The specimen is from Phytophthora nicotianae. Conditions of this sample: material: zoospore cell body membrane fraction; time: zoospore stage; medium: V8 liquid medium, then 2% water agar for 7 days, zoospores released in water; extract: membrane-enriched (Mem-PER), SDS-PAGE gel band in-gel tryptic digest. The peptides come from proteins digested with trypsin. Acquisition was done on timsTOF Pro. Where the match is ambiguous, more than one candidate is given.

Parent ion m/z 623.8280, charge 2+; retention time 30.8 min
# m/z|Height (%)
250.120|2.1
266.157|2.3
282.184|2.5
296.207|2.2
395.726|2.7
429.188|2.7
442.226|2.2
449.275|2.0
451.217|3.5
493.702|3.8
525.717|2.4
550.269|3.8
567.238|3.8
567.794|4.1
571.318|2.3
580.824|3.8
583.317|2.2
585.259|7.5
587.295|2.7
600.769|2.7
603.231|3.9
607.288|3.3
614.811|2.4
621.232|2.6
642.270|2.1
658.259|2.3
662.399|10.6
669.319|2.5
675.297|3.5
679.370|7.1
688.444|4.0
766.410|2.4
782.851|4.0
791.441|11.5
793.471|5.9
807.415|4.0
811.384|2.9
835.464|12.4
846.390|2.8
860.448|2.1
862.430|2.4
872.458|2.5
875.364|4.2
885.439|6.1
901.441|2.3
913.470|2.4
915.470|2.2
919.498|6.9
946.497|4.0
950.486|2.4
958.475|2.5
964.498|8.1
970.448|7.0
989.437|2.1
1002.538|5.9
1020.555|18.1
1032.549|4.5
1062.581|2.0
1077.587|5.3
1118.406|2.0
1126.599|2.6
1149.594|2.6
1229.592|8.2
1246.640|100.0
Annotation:
662.399 y6
791.441 y7
919.498 y8
1020.555 y9
1149.594 y10
585.259 b5
958.475 b8
1002.538 y9-H2O
567.238 b5-H2O
614.811 parent-H2O++
1246.640 parent
Peptide call: PETQELIFGGR
ID confidence: 0.99
Mods: none; Molecular formula: C55H87N15O18; Mass error: +4.9 ppm; Matched intensity: 48%; Bonds covered: 6 of 10; Measured neutral mass: 1245.641 Da; Cleavage: one end was not made by the enzyme